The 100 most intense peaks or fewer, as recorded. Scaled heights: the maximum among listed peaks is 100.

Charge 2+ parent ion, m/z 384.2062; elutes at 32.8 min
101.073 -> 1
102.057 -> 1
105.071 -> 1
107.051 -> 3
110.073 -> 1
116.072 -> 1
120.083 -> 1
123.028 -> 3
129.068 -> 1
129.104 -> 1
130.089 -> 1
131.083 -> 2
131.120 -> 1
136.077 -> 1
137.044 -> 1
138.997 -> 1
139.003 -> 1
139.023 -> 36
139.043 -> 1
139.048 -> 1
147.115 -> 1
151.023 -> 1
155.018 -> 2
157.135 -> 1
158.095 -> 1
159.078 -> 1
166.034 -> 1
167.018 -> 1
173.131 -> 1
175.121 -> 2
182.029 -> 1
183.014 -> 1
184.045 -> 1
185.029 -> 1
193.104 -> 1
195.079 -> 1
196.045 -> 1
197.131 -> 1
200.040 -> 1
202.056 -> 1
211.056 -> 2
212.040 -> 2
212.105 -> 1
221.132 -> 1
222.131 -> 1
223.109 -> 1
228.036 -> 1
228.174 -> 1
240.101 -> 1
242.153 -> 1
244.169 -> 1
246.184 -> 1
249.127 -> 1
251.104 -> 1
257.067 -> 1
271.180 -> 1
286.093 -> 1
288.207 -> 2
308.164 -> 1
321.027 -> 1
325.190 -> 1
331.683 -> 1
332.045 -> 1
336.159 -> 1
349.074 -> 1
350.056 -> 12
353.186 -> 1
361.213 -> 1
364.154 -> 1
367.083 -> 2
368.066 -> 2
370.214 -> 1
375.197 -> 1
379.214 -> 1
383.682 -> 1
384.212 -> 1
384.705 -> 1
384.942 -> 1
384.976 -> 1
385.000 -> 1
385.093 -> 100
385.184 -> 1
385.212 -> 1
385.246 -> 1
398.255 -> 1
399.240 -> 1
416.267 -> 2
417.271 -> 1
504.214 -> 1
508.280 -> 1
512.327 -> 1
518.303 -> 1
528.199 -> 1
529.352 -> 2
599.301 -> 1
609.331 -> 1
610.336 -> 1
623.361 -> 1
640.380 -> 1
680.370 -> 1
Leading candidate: SATFDVK
Est. probability: 90%
PTMs: none
Precursor error: +15.3 ppm
Intensity explained: 4%
Bond coverage: 6 of 6
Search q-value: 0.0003
Observed mass: 766.398 Da
Marked peaks:
ion	m/z
y1	147.115
y2	246.184
y3	361.213
y4	508.280
y5	609.331
y6	680.370
b2	159.078
y1-H2O	129.104
y1-NH3	130.089
y6-H2O^2+	331.683
b5-H2O	504.214
a2	131.083
parent-H2O^2+	375.197
Imm-F	120.083
y5 M+1	610.336

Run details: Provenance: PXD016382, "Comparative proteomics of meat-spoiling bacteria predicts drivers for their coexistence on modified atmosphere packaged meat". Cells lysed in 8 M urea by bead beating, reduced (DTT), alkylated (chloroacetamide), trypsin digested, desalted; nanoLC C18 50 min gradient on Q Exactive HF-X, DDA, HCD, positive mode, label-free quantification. Recorded for this sample: material: bacterial cells; medium: meat simulation medium; time: exponential growth phase. enzyme=trypsin. These are HCD spectra acquired on Q Exactive HF-X.